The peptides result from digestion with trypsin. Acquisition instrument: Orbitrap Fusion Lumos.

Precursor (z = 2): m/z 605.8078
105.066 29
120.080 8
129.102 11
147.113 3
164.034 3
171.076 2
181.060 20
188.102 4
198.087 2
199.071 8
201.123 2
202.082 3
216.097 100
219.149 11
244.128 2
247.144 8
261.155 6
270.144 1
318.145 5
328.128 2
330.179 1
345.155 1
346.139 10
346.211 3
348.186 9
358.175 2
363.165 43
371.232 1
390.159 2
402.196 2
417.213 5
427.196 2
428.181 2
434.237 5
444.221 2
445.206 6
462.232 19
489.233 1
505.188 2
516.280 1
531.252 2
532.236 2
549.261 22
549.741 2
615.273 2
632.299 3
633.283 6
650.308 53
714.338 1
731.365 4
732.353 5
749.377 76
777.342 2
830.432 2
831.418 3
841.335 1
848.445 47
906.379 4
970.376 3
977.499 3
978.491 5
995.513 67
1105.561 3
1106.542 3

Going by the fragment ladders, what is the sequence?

Converting the precursor at m/z 605.8078 (2+) to neutral mass gives 1209.601 Da.

y ladder from the C-terminus, baseline water + proton = 19.018:
y1 147.113: +128.095 = K
y2 261.155: +114.042 = N
y3 348.186: +87.031 = S
y5 549.261: +201.075 = a gap consistent with N + S
y6 650.308: +101.047 = T
y8 848.445: +198.137 = possibly V + V
y9 995.513: +147.068 = F
Last y ion to whole peptide (MH+): 215.10 = a gap consistent with N + T, or Q + S

b ladder from the N-terminus, baseline proton = 1.007:
b2 216.097: +215.090 = a gap consistent with N + T, or Q + S
b3 363.165: +147.068 = F
b4 462.232: +99.067 = V
b(n) 749.377: +287.145 = a gap consistent with M + R, or T + W

Joining the ladders at b 462.232 and y 650.308: 99.08 = V
Joining the ladders at b 749.377 and y 549.261: 87.02 = S
Joining the ladders at b 749.377 and y 348.186: 114.05 = N

Together the steps give {215.090}FVVTSNSNK, with each open stretch written as its mass.

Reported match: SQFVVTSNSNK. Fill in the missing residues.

215.090 Da is SQ, whose residues add up to 215.091.
Total: 1209.599 Da calculated, 1209.601 Da from the precursor.

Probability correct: 99%
Peak identities:
immonium F: 120.080
y1-H2O: 129.102
y1: 147.113
a2: 188.102
b2-H2O: 198.087
b2-NH3: 199.071
internal VT: 201.123
internal SN: 202.082
b2: 216.097
internal FV-CO: 219.149
y2-NH3: 244.128
internal FV: 247.144
y2: 261.155
y3-H2O: 330.179
b3-H2O: 345.155
b3-NH3: 346.139
internal FVV: 346.211
y3: 348.186
b3: 363.165
internal TSNS: 390.159
internal VTSN: 402.196
a4: 434.237
b4-H2O: 444.221
b4-NH3: 445.206
b4: 462.232
y5-H2O: 531.252
y5-NH3: 532.236
y5: 549.261
y6-H2O: 632.299
y6-NH3: 633.283
y6: 650.308
b7-H2O: 731.365
b7-NH3: 732.353
b7: 749.377
y8-H2O: 830.432
y8-NH3: 831.418
y8: 848.445
y9-H2O: 977.499
y9-NH3: 978.491
y9: 995.513
y10-H2O: 1105.561
y10-NH3: 1106.542